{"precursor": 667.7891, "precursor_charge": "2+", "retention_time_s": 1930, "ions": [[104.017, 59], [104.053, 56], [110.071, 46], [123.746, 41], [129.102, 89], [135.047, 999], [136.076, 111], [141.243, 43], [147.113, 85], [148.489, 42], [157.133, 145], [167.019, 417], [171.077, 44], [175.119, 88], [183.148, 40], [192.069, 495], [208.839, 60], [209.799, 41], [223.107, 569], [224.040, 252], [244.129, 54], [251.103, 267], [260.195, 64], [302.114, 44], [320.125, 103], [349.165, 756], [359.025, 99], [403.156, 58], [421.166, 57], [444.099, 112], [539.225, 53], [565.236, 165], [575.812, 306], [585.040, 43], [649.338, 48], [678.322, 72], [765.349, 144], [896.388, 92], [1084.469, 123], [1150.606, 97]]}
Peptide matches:
  SYSTMSITDC[Propionamide]R, secure
Elemental formula: C53H87N15O21S2
Monoisotopic mass: 1333.5642 Da
Taxon: Bos taurus
Neutral mass: 1333.564 Da
Peptide ends: one end was not made by the enzyme
Order taken from the database: S1-Y2, S3-T4, T8-D9
Labelled peaks: 104.053 = immonium M; 136.076 = immonium Y; 175.119 = y1; 223.107 = a2; 251.103 = b2; 320.125 = b3-18; 349.165 = y2; 421.166 = b4-18; 565.236 = y4; 678.322 = y5; 765.349 = y6; 896.388 = y7; 1084.469 = y9

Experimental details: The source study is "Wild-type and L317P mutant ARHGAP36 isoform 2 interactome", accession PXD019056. The sample was obtained from Mus musculus. Experimental condition: strain: NIH-3T3; material: fibroblast cells; treatment: retroviral transduction of ARHGAP36-LAP; time: 24 hours after transduction; medium: DMEM with 10% calf serum; extract: LAP tandem affinity purification (anti-GFP and S-protein beads), on-bead digest. The sample was digested using trypsin.